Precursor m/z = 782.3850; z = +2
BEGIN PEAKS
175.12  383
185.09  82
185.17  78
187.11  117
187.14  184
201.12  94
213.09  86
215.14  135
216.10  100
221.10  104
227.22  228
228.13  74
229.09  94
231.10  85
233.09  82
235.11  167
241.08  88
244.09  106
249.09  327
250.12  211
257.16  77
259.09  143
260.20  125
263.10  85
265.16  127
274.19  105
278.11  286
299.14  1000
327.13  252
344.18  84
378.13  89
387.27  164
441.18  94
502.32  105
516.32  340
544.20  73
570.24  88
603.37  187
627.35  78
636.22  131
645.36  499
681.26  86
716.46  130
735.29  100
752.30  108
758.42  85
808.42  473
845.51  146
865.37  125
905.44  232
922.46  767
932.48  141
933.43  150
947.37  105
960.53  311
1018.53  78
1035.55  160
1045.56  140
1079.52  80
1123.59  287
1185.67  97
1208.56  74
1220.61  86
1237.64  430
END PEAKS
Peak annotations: {"260.20": "y2", "299.14": "a2", "327.13": "b2", "344.18": "ELT internal", "441.18": "b3", "502.32": "y4", "603.37": "y5", "716.46": "y6", "960.53": "y8", "1123.59": "y9", "1220.61": "y10-NH3", "1237.64": "y10"}
Peptide candidates:
1. YYNYDELTELLK, confident, 99%
Modified residues: none
Molecular formula: C73H106N14O24
Calculated monoisotopic mass: 1562.7504 Da
Precursor error: +3.2 ppm
Matched intensity: 27%
Bond coverage: 7 of 11
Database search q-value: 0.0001
From protein: Carboxypeptidase D isoform X1 (cpda, A0ACD6B5H7)
Protein's organism: Danio rerio

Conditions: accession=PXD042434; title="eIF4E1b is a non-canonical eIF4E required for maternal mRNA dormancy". The sample is from Danio rerio. Proteolysis: trypsin. Which fragmentation method? HCD.